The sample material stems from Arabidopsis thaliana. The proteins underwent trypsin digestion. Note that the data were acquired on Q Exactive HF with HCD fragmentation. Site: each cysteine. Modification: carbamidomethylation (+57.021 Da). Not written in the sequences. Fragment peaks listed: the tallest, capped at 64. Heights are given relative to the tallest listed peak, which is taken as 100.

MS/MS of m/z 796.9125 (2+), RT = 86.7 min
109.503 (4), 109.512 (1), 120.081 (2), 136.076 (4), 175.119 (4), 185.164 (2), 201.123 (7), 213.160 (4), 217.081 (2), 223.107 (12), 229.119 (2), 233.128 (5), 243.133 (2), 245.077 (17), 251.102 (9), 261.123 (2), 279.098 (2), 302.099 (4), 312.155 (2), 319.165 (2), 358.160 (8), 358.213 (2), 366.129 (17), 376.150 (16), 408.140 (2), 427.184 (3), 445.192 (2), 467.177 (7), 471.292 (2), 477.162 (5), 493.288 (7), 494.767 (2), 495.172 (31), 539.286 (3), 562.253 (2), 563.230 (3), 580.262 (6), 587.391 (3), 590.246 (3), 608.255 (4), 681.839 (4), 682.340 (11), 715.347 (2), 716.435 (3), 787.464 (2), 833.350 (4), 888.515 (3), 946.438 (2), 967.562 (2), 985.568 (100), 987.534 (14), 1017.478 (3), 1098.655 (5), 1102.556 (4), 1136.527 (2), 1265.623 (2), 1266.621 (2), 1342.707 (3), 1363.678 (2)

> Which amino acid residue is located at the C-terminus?
It is arginine (R).

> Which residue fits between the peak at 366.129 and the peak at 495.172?
Gap of 129.043 observed, consistent with residue mass 129.043 for glutamate (E).

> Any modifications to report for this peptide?
The answer is no.

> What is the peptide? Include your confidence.
1. SYDEIPTAESLVIR (99%)

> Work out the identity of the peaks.
  136.076 imm Y
  175.119 y1
  185.164 internal LV-CO
  201.123 internal SL
  213.160 internal LV
  217.081 internal ES
  223.107 a2
  243.133 internal EI
  245.077 internal DE
  251.102 b2
  279.098 internal YD
  358.160 internal DEI
  366.129 b3
  408.140 internal YDE
  467.177 a4
  477.162 b4-H2O
  493.288 y9²⁺
  495.172 b4
  580.262 a5
  587.391 y5
  590.246 b5-H2O
  608.255 b5
  716.435 y6
  787.464 y7
  888.515 y8
  967.562 y9-H2O
  985.568 y9
  1098.655 y10

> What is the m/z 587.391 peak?
You are looking at y5 at m/z 587.391, which corresponds to the last 5 residues (SLVIR), charge 1+.

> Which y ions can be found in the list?
y1, y5, y6, y7, y8, y9 and y10.